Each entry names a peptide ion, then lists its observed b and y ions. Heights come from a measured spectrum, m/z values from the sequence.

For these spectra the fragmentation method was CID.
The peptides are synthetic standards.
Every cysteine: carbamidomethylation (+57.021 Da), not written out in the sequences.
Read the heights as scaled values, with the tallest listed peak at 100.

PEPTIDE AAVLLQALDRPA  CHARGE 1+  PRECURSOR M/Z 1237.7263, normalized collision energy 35
343.209	3	y3
355.234	2	b4
458.236	2	y4
468.318	6	b5
571.320	2	y5
596.377	6	b6
642.357	6	y6
667.414	14	b7
770.416	3	y7
780.498	7	b8
883.500	5	y8
895.525	5	b9
996.584	4	y9
1051.626	100	b10
1095.652	4	y10
1148.679	11	b11
1166.689	58	y11

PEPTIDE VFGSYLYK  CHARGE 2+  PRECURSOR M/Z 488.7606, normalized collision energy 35
247.144	25	b2
304.166	1	b3
310.176	1	y2
391.198	3	b4
423.260	2	y3
439.226	7	y7^2+
586.324	3	y4
667.345	2	b6
673.356	3	y5
730.377	100	y6
830.408	2	b7
877.445	10	y7

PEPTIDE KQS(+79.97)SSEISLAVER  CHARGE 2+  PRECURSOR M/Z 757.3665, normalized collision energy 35
257.161	17	b2
304.162	14	y2
337.695	4	y6^2+
364.137	3	b6^2+
394.237	2	y7^2+
403.230	26	y3
424.159	7	b3
464.195	3	b8^2+
474.267	44	y4
502.275	9	y9^2+
511.191	6	b4
520.737	1	b9^2+
545.791	3	y10^2+
556.255	3	b10^2+
587.351	25	y5
598.223	8	b5
605.789	7	b11^2+
629.290	16	y11^2+
670.311	9	b12^2+
674.383	100	y6
693.319	50	y12^2+
727.266	31	b6
787.467	63	y7
840.350	23	b7
916.510	24	y8
927.382	8	b8
1003.542	44	y9
1040.466	8	b9
1090.574	88	y10
1111.503	7	b10
1210.572	10	b11
1257.572	28	y11
1339.614	8	b12
1385.631	2	y12

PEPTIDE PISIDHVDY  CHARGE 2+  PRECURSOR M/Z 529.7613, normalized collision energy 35
182.081	5	y1
211.144	16	b2
297.108	12	y2
298.176	5	b3
332.177	12	b6^2+
381.711	13	b7^2+
396.177	2	y3
411.260	1	b4
424.693	1	y7^2+
439.224	77	b8^2+
648.262	6	y5
663.346	17	b6
761.346	6	y6
762.414	24	b7
848.378	100	y7
877.441	11	b8
961.463	7	y8

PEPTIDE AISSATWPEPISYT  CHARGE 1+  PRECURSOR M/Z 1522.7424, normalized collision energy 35
580.298	15	y5
717.357	5	b7
806.393	100	y7
943.452	7	b9
992.472	28	y8
1093.520	11	y9
1153.589	17	b11
1164.557	3	y10
1240.621	5	b12
1251.589	3	y11
1338.621	8	y12
1403.684	16	b13

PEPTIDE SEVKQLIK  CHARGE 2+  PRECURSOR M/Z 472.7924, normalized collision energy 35
147.113	10	y1
217.082	33	b2
260.197	6	y2
315.221	1	y5^2+
316.150	5	b3
343.198	3	b6^2+
364.755	100	y6^2+
373.281	20	y3
429.276	5	y7^2+
444.245	9	b4
501.340	19	y4
572.304	7	b5
629.434	38	y5
685.388	18	b6
728.503	50	y6
798.472	29	b7

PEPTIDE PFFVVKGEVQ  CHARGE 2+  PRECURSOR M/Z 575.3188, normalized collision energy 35
245.128	27	b2
246.145	8	y2
330.190	2	y6^2+
388.229	1	b7^2+
392.197	22	b3
432.209	9	y4
452.750	3	b8^2+
491.265	23	b4
502.284	8	b9^2+
526.792	19	y9^2+
560.304	40	y5
590.334	16	b5
659.372	50	y6
718.429	11	b6
758.441	31	y7
904.493	15	b8
905.509	100	y8
1003.561	40	b9
1052.578	9	y9

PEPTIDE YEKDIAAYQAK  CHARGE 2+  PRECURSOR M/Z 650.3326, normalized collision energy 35
218.150	5	y2
293.113	13	b2
325.163	2	b5^2+
326.177	1	y6^2+
346.208	6	y3
421.208	7	b3
477.732	2	b8^2+
504.280	93	y9^2+
509.272	31	y4
536.235	37	b4
541.761	3	b9^2+
568.801	20	y10^2+
577.280	3	b10^2+
580.309	36	y5
720.356	18	b6
764.430	57	y7
791.393	15	b7
879.457	100	y8
954.457	10	b8
1007.552	40	y9
1082.515	10	b9
1136.595	3	y10
1153.552	10	b10